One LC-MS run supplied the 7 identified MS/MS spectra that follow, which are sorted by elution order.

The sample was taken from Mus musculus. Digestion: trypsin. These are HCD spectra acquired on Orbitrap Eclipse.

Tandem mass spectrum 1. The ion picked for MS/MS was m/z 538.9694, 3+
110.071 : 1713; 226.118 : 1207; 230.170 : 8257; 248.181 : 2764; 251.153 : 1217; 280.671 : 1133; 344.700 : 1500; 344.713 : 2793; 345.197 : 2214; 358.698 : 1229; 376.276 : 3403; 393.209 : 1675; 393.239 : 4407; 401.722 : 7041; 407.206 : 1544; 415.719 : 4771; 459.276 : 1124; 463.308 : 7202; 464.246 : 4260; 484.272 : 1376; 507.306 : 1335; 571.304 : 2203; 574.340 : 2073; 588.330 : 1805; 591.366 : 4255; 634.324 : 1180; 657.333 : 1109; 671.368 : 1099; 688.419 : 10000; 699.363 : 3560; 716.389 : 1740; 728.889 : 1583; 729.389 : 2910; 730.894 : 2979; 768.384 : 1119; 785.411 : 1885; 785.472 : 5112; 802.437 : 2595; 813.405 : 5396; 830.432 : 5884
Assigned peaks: 376.28 y1 +K(tmt), 463.31 y2 +S, 591.37 y3 +Q, 688.42 y4 +P, 344.71 y4++, 785.47 y5 +P, 393.24 y5++, 345.20 b1 +(tmt)-D, 251.15 b2++ +R, 588.33 b3 +S, 716.39 b4 +Q, 358.70 b4++, 830.43 b5 +N, 415.72 b5++, 464.25 b6++ +P, 574.34 y3-NH3, 484.27 b2-NH3, 571.30 b3-NH3, 699.36 b4-NH3, 813.41 b5-NH3, 407.21 b5-NH3++, 802.44 a5, 226.12 int PQ, 230.17 whole tag
Likeliest peptide: (tmt)-DRSQNPPQSK(tmt) 99%

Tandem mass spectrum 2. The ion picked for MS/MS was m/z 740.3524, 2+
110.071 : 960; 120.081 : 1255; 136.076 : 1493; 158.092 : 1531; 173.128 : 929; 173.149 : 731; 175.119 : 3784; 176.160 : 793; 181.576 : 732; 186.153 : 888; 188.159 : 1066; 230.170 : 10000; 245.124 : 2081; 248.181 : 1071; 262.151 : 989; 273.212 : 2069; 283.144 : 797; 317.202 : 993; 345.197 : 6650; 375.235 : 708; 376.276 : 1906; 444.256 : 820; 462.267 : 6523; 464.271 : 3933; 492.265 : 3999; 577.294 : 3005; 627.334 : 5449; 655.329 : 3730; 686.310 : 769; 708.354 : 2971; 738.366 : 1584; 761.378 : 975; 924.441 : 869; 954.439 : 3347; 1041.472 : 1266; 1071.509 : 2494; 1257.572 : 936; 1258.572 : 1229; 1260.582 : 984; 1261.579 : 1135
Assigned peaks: 175.12 y1 +R, 262.15 y2 +S, 375.24 y3 +I, 462.27 y4 +S, 577.29 y5 +D, 345.20 b1 +(tmt)-D, 492.27 b2 +F, 655.33 b3 +Y, 158.09 y1-NH3, 245.12 y2-NH3, 444.26 y4-H2O, 761.38 y7-CH4SO, 924.44 y8-CH4SO, 1071.51 y9-CH4SO, 738.37 b4-CH4SO, 954.44 b6-CH4SO, 1041.47 b7-CH4SO, 317.20 a1, 464.27 a2, 627.33 a3, 708.35 precursor-CH4SO++, 120.08 immonium F, 136.08 immonium Y, 230.17 whole tag
Likeliest peptide: (tmt)-DFYM(ox)TDSISR 99%

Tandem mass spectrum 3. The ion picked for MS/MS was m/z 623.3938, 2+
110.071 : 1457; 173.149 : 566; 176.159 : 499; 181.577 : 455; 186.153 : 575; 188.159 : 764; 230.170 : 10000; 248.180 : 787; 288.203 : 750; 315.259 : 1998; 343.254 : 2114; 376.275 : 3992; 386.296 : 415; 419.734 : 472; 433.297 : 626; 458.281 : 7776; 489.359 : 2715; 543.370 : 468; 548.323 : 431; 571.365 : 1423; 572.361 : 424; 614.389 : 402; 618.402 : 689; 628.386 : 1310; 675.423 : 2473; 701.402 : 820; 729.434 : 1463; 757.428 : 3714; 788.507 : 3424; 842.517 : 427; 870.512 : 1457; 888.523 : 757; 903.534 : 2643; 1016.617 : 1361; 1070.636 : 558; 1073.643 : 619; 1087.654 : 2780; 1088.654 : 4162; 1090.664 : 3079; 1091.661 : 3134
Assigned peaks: 376.28 y1 +K(tmt), 489.36 y2 +L, 618.40 y3 +E, 675.42 y4 +G, 788.51 y5 +L, 903.53 y6 +D, 343.25 b1 +(tmt)-L, 458.28 b2 +D, 571.37 b3 +L, 628.39 b4 +G, 757.43 b5 +E, 870.51 b6 +L, 315.26 a1, 543.37 a3, 729.43 a5, 842.52 a6, 614.39 precursor-H2O++, 230.17 whole tag
Likeliest peptide: (tmt)-LDLGELK(tmt) 90%; alternatively (tmt)-LDIGEIK(tmt) 5%

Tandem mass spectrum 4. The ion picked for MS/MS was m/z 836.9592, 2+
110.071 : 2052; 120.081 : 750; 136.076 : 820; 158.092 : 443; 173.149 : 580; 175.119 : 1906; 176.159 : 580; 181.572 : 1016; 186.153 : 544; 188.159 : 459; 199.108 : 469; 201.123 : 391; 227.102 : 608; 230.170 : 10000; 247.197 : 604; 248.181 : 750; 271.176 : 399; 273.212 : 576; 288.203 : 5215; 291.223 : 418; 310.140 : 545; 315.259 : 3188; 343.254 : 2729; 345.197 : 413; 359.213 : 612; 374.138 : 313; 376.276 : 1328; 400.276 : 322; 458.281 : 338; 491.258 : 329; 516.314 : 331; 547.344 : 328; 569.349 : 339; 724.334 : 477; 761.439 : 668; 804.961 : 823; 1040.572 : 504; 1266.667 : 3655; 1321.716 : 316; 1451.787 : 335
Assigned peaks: 175.12 y1 +R, 288.20 y2 +L, 516.31 y4 +ID, 343.25 b1 +(tmt)-I, 569.35 b3 +PE, 158.09 y1-NH3, 271.18 y2-NH3, 1040.57 y9-CH4SO, 1266.67 y11-CH4SO, 1321.72 b10-CH4SO, 315.26 a1, 804.96 precursor-CH4SO++, 374.14 int PEM(ox), 230.17 whole tag
Likeliest peptide: (tmt)-IPEM(ox)LQAEIDLR 90%

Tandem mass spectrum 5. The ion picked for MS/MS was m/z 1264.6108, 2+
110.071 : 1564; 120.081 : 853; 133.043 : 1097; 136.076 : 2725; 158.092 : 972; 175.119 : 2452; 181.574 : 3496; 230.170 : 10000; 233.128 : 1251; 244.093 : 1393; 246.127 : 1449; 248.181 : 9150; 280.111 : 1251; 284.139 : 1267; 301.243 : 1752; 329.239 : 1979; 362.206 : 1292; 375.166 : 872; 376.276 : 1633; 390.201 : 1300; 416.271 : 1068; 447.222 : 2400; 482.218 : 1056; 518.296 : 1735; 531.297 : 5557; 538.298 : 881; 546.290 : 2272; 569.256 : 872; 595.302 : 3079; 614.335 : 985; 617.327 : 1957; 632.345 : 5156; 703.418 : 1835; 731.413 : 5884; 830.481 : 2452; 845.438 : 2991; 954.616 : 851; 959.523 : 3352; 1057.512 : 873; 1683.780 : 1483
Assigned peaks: 175.12 y1 +R, 538.30 y4 +LYS, 1683.78 y13, 390.20 b1 +(tmt)-C(cam), 447.22 b2 +G, 546.29 b3 +V, 617.33 b4 +A, 845.44 b6 +LD, 158.09 y1-NH3, 362.21 a1, 518.30 a3, 569.26 int PVNEE, 133.04 immonium C(cam), 136.08 immonium Y, 230.17 whole tag
Likeliest peptide: (tmt)-C(cam)GVALDPWMYPVNEELYSR 90%

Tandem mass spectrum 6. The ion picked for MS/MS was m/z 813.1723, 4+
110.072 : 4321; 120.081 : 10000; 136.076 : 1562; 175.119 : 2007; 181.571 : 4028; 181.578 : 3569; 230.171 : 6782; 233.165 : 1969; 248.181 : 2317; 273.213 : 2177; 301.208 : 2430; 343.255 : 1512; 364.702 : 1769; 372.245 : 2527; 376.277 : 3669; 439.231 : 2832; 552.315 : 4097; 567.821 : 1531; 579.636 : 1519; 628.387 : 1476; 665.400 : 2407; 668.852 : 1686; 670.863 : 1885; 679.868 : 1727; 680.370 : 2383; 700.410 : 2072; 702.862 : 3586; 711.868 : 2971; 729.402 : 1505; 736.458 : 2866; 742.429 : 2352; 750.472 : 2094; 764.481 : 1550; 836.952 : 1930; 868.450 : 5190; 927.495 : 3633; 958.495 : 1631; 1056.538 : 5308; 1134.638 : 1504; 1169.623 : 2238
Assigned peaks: 175.12 y1 +R, 439.23 y3 +TY, 552.32 y4 +L, 665.40 y5 +L, 927.50 y7 +DF, 1056.54 y8 +E, 1169.62 y9 +I, 343.26 b1 +(tmt)-L, 364.70 b4++ +TM(ox)H, 711.87 b10++, 868.45 b13++ +VVD, 1134.64 b8-CH4SO, 702.86 b10-H2O++, 958.50 b15-H2O++, 110.07 immonium H, 120.08 immonium F, 136.08 immonium Y, 230.17 whole tag
Likeliest peptide: (tmt)-LTM(ox)HLVEEHSVVDPTFIEDFLLTYR 90%

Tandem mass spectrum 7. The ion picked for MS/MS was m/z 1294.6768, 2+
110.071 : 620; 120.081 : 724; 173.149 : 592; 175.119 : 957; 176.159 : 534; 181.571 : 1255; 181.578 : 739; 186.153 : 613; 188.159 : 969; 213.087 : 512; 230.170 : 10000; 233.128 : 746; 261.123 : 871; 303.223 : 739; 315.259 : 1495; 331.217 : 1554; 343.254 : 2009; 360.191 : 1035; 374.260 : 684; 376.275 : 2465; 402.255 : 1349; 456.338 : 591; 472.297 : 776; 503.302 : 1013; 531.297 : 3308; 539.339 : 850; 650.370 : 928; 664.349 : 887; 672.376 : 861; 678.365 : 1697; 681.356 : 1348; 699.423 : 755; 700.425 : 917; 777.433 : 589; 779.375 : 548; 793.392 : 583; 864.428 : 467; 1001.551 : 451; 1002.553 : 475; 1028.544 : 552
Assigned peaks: 175.12 y1 +R, 681.36 y5, 331.22 b1 +(tmt)-T, 402.26 b2 +A, 531.30 b3 +E, 678.37 b4 +F, 777.43 b5 +V, 303.22 a1, 374.26 a2, 503.30 a3, 650.37 a4, 360.19 int VPY, 120.08 immonium F, 230.17 whole tag
Likeliest peptide: (tmt)-TAEFVPYVVFIEAPDYETLR 90%